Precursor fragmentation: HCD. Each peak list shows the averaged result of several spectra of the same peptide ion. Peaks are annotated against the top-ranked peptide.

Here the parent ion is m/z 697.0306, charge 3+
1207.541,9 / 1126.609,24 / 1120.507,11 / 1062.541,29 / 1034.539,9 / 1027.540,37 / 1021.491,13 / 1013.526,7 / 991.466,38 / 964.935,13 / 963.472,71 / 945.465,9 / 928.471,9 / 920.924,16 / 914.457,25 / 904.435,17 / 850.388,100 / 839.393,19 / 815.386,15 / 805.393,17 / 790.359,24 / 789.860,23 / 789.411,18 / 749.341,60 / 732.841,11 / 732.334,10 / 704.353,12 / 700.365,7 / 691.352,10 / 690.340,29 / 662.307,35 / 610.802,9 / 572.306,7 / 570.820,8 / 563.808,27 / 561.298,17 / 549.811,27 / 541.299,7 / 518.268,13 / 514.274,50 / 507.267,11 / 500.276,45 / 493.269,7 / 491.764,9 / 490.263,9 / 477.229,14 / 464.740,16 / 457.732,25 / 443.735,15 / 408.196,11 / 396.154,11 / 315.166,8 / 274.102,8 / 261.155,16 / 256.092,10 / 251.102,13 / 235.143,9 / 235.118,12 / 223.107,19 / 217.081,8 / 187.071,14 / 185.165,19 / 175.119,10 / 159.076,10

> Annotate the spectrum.
261.155 is y2+ +NK, 477.229 is y4+ +TD, 662.307 is y6+ +GQ, 749.341 is y7+ +S, 850.388 is y8+ +T, 963.472 is y9+ +L, 1062.541 is y10+ +V, 315.166 is b3+ +KAD, 572.306 is b5+ +EK, 700.365 is b7+ +GA, 815.386 is b8+ +D, 408.196 is b8++, 914.457 is b9+ +V, 457.732 is b9++, 1027.540 is b10+ +L, 514.274 is b10++, 1126.609 is b11+ +V, 563.808 is b11++, 691.352 is parent-NH3+++, 159.076 is int(AD-CO), 187.071 is int(AD), 217.081 is int(TD)

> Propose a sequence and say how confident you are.
KADEKGADVLVLTSGQTDNK
Assignment confidence: 99%
Other candidates: none

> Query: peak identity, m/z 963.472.
The peak at m/z 963.472 is the ion y9+, which here means the last 9 residues (LTSGQTDNK), charge 1+.

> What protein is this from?
Uncharacterized protein YahO (yahO, P75694), residues 61 to 80.

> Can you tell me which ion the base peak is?
It is y8+ at m/z 850.388: the last 8 residues (TSGQTDNK), charge 1+.